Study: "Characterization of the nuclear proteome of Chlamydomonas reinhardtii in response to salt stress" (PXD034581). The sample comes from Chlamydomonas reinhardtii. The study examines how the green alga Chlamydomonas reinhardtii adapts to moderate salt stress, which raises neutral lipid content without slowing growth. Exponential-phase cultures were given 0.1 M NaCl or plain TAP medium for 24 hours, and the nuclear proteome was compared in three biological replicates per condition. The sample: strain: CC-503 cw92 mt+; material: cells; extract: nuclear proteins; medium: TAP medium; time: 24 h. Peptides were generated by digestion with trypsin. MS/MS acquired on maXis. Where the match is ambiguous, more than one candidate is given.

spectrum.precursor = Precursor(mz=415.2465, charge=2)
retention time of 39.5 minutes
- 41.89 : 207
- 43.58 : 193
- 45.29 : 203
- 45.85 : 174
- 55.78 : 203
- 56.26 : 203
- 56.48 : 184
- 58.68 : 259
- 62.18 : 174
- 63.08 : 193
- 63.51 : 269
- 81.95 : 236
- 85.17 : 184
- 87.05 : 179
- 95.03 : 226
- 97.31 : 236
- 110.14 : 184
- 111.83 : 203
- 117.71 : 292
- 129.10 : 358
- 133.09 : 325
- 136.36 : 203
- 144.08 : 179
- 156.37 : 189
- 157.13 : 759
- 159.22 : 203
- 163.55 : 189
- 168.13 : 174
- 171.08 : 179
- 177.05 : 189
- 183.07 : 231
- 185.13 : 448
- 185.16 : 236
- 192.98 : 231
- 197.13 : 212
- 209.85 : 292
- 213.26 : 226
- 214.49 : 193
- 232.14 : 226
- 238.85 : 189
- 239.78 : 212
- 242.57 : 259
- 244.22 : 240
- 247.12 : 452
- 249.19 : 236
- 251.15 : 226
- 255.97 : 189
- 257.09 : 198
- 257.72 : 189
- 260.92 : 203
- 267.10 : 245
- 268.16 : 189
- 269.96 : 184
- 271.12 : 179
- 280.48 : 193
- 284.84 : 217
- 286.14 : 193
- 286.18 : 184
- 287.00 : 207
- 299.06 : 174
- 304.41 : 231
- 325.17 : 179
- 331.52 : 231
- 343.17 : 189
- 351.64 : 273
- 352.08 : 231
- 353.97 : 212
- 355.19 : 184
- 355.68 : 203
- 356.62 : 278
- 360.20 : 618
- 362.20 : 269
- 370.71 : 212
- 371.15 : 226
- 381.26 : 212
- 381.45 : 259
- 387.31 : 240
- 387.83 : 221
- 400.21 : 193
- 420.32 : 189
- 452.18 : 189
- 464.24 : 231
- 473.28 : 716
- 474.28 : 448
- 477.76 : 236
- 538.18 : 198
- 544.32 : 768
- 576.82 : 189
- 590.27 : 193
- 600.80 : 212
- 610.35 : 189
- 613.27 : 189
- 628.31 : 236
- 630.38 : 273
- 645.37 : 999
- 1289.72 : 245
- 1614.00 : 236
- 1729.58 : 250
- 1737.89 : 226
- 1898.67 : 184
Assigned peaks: 232.14 (y2 +GR), 360.20 (y3 +Q), 473.28 (y4 +L), 544.32 (y5 +A), 645.37 (y6 +T), 185.13 (b2 +AL), 343.17 (y3-NH3), 268.16 (b3-H2O), 157.13 (a2)
Assignment: ALTALQGR (near certain)
Modifications: none
Mass error: -4.0 ppm
Share of listed intensity explained: 20%
Bonds covered: 5 of 7
Protein: Uncharacterized protein (CHLRE_06g250950v5, A8HYQ9)
Protein positions: 126-133
Taxon: Chlamydomonas reinhardtii
Precursor neutral mass: 828.478 Da
Order taken from the database: A1-L2, G7-R8